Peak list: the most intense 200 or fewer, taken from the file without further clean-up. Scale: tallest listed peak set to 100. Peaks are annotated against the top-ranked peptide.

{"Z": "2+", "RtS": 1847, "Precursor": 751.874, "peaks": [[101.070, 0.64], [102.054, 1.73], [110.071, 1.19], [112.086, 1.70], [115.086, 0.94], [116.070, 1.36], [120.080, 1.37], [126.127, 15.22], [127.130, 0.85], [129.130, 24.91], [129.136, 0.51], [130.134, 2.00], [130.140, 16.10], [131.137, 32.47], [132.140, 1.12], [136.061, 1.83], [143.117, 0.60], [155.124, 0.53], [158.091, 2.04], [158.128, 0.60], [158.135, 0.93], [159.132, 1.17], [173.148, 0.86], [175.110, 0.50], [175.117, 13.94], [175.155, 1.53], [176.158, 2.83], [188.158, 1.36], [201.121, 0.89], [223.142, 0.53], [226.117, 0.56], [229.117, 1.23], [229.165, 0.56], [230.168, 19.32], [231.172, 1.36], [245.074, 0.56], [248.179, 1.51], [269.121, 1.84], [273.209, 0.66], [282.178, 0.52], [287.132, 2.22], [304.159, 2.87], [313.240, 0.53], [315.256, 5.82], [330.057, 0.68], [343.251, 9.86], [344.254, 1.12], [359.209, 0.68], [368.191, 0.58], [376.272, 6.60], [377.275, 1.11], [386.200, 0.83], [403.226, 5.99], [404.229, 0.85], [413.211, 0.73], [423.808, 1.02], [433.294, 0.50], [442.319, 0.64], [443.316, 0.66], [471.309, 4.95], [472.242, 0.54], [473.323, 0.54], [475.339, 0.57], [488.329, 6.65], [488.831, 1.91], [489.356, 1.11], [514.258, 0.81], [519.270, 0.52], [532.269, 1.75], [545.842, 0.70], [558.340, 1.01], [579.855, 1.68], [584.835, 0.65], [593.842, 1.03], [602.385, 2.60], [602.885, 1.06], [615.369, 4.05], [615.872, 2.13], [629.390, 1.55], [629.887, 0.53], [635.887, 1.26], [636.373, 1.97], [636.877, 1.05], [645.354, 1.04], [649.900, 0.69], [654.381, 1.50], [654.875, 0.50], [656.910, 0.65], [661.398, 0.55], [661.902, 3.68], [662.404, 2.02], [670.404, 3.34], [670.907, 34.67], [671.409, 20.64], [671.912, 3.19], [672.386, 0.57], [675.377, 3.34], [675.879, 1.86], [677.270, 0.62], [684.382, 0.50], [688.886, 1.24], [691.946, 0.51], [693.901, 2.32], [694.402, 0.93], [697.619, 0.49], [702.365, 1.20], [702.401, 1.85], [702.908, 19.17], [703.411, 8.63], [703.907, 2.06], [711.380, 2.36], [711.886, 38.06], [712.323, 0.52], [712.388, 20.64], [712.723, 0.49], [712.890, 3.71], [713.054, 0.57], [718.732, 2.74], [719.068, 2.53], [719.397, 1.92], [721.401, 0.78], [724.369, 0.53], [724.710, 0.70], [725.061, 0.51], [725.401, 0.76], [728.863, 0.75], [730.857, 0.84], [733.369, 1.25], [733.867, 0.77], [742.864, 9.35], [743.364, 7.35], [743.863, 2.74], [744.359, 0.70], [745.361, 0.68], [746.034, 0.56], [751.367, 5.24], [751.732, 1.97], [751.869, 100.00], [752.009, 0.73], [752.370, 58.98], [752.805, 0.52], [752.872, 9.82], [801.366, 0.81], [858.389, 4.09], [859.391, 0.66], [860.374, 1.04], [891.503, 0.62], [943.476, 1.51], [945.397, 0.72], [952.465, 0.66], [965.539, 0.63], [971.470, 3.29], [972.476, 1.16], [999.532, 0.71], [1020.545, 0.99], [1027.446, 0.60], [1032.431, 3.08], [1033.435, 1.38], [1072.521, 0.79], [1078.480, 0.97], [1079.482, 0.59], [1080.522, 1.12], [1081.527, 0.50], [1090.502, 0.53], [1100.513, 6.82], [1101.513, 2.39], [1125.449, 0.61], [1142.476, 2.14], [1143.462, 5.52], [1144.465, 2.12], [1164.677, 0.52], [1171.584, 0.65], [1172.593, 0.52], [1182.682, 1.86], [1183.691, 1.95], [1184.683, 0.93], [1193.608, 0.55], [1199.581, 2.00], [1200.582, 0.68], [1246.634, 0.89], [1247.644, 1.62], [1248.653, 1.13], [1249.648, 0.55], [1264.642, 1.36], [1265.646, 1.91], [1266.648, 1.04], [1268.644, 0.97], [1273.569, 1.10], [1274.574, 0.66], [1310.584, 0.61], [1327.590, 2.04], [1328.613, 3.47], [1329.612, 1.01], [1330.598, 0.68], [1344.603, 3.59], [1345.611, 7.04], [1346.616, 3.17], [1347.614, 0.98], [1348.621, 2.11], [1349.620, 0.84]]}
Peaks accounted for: y1 175.117, y2 304.159, y3 403.226, y4 532.269, y5 645.354, y6 702.365, y7 945.397, y8 1032.431, b1 343.251, b2 471.309, b3 558.340, b4 801.366, b5 858.389, b6 971.470, b7 1100.513, b8 1199.581, b9 1328.613, y1-NH3 158.091, y2-NH3 287.132, y3-NH3 386.200, y4-H2O 514.258, y9-H2O 1142.476, y9-NH3 1143.462, a1 315.256, a2 443.316, a6 943.476, a7 1072.521, a8 1171.584, prec-H2O^2 742.864, prec^2 751.869, imm(Q) 101.070, imm(E) 102.054, imm(R-NH3) 112.086, cleaved tag 230.168, reporter ion 126.127, reporter ion 127.130, reporter ion 129.130, reporter ion 129.136, reporter ion 130.134, reporter ion 130.140, reporter ion 131.137, reporter ion 13C 132.140, cleaved tag 13C 231.172, b1 13C 344.254, y3 13C 404.229, prec-H2O^2 13C 743.364, prec-H2O^2 13C2 743.863, prec-H2O^2 13C3 744.359, prec^2 13C 752.370, prec^2 13C2 752.872, b5 13C 859.391, b6 13C 972.476, y8 13C 1033.435, b7 13C 1101.513, y9-NH3 13C 1144.465, a8 13C 1172.593, b8 13C 1200.582, b9 13C 1329.612
Plausible peptides:
- [TMT6plex]-IQSY[Phospho]GIEVER [99%]
Elemental formula: C60[13C]4H105N15[15N]O23P; Monoisotopic mass: 1501.7381 Da; Bond coverage: 9 of 9; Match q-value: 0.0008; From protein: Uncharacterized protein (CA_C0488, Q97LR6); Location: 40-49; Precursor neutral mass: 1501.733 Da

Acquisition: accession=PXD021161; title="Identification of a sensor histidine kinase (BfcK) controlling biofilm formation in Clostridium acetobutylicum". Sample: Clostridium acetobutylicum. Sample details: medium: P2 fermentation medium. Protease: trypsin. Acquisition details: instrument Q Exactive, fragmentation HCD.